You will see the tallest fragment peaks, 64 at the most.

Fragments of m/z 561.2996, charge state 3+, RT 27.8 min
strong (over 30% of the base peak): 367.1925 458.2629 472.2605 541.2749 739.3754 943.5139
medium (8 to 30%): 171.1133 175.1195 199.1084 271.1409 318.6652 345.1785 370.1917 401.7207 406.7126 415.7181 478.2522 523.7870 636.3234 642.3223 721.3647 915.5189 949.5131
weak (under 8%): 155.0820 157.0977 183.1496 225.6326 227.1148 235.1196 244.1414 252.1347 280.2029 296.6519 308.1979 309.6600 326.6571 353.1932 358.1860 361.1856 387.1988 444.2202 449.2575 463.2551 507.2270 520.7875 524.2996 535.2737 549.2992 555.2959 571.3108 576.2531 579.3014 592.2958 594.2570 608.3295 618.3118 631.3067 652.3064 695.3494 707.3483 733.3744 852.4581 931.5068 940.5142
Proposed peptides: {"SRPHTGPPLPTPGPDR": "99%"}
Modifications: none
Formula: C73H116N24O22
Calculated monoisotopic mass: 1680.8696 Da
Mass error: +4.4 ppm
Intensity explained: 81%
Bonds covered: 12 of 15
Protein's organism: Homo sapiens
Neutral mass: 1680.877 Da
Order taken from the database: S1-R2, P3-H4, P14-D15
Peak identities: 739.3754 is y7; 541.2749 is y5; 367.1925 is b7^2; 943.5139 is b9; 472.2605 is b9^2; 415.7181 is b8^2; 636.3234 is b6; 915.5189 is a9; 271.1409 is y5^2; 949.5131 is y9; 721.3647 is y7-H2O; 318.6652 is b6^2; 523.7870 is y10^2; 199.1084 is int PT; 478.2522 is b4; 175.1195 is y1; 171.1133 is int PT-CO; 406.7126 is b8-H2O^2; 642.3223 is y6; 370.1917 is y7^2; 309.6600 is b6-H2O^2; 358.1860 is b7-H2O^2; 444.2202 is y4; 244.1414 is b2; 463.2551 is b9-H2O^2; 227.1148 is b2-NH3; 852.4581 is y8; 555.2959 is precursor-H2O^3; 579.3014 is b5; 571.3108 is b11^2; 235.1196 is int PH; 308.1979 is int PPL; 520.7875 is b10^2; 387.1988 is y3; 361.1856 is y7-H2O^2; 618.3118 is b6-H2O; 155.0820 is int GP; 733.3744 is b7; 252.1347 is int GPP; 931.5068 is y9-H2O; 608.3295 is a6

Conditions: The sample analysed here came from Homo sapiens. MS2 fragmentation method: HCD.